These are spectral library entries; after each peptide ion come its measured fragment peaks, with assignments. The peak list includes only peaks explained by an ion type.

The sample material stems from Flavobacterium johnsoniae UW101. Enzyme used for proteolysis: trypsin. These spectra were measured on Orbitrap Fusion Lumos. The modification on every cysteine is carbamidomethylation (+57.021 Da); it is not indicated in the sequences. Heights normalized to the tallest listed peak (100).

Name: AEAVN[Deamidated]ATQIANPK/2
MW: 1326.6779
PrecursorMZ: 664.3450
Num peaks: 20
129.1016 24 y1-H2O+
130.0858 8 y1-NH3+
143.1173 19 int(AV-CO)
147.1122 13 y1+
171.1123 7 int(AV)
173.0914 31 a2+
201.0865 61 b2+
244.1653 18 y2+
272.1235 62 b3+
343.1978 11 int(TQI)
358.2079 12 y3+
429.2459 19 y4+
542.3279 9 y5+
670.3912 8 y6+
771.4307 15 y7+
842.4717 9 y8+
843.4716 10 y8+ iso1
957.4978 100 y9+
1056.5688 12 y10+
1127.6019 10 y11+
Chance of being right: 0.99

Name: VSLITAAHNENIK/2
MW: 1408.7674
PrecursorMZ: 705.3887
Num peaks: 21
129.1023 28 y1-H2O+
130.0867 8 y1-NH3+
147.1129 15 y1+
159.1138 5 a2+
187.1080 10 b2+
199.1810 13 int(LI-CO)
227.1755 10 int(LI)
282.1821 67 b3-H2O+
300.1933 18 b3+
415.2537 8 int(SLIT)
499.2608 10 y9++
555.7994 15 y10++
600.2968 8 y5-NH3+
617.3282 12 y5+
754.3875 23 y6+
825.4240 42 y7+
896.4616 42 y8+
980.4895 13 y9-NH3+
997.5080 100 y9+
1110.5913 37 y10+
1150.5875 13 b11+
Chance of being right: 0.99

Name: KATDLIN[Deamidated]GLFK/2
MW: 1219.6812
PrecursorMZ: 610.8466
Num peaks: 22
120.0801 83 imm(F)
129.1016 100 y1-H2O+
130.0857 25 y1-NH3+
147.1121 35 y1+
200.1382 9 b2+
270.1072 7 int(ATD-H2O)
286.1392 10 int(IN[Deamidated]G)
288.1199 7 int(ATD)
294.1804 42 y2+
330.1649 13 int(TDL)
464.2857 40 y4+
529.2956 11 b5+
579.3128 21 y5+
602.3333 9 prec-NH3++
692.3954 14 y6+
805.4782 19 y7+
814.4252 8 b8+
920.5070 20 y8+
927.5105 19 b9+
1021.5541 40 y9+
1074.5873 8 b10+
1092.5927 52 y10+
Chance of being right: 0.99

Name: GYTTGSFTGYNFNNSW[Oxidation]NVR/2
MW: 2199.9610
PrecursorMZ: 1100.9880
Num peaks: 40
175.1186 22 y1+
185.0917 15 int(TT-H2O)
193.0969 25 a2+
203.1032 5 int(TT)
221.0918 14 b2+
249.1233 7 int(FT)
274.1872 7 y2+
278.1125 3 int(YN)
304.1292 10 b3-H2O+
322.1400 13 b3+
371.2032 6 y3-NH3+
388.2295 8 y3+
405.1769 8 b4-H2O+
572.2938 100 y4-H2O+
590.3040 15 y4+
659.3301 4 y5-H2O+
677.3381 15 y5+
696.2981 5 b7-H2O+
774.3558 4 y6-NH3+
791.3790 19 y6+
887.4064 7 y7-H2O+
905.4221 28 y7+
1035.4709 6 y8-NH3+
1052.4901 33 y8+
1148.5214 4 y9-H2O+
1149.5129 14 y9-NH3+
1166.5328 50 y9+
1311.5823 4 y10-H2O+
1312.5862 6 y10-H2O+ iso1
1329.5991 20 y10+
1368.6022 6 y11-H2O+
1369.5927 16 y11-NH3+
1386.6183 63 y11+
1469.6541 8 y12-H2O+
1470.6460 11 y12-NH3+
1487.6649 46 y12+
1634.7325 21 y13+
1721.7589 14 y14+
1778.7850 15 y15+
1879.8435 4 y16+
Chance of being right: 0.90

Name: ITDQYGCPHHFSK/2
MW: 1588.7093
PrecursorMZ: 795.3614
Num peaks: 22
147.1121 23 y1+
187.1438 39 a2+
197.1286 19 b2-H2O+
215.1386 52 b2+
217.0812 24 int(TD)
234.1440 24 y2+
235.1190 28 int(PH)
244.0927 31 int(DQ)
330.1679 18 b3+
345.1404 51 int(TDQ)
381.2141 34 y3+
458.2242 29 b4+
518.2724 62 y4+
622.2690 42 y10-NH3++
738.8132 20 y12++
739.3216 24 y12++ iso1
752.3838 100 y6+
969.4354 97 y8+
1072.4468 21 b9+
1132.4954 75 y9+
1243.5293 27 y10-NH3+
1375.5785 49 y11+
Chance of being right: 0.99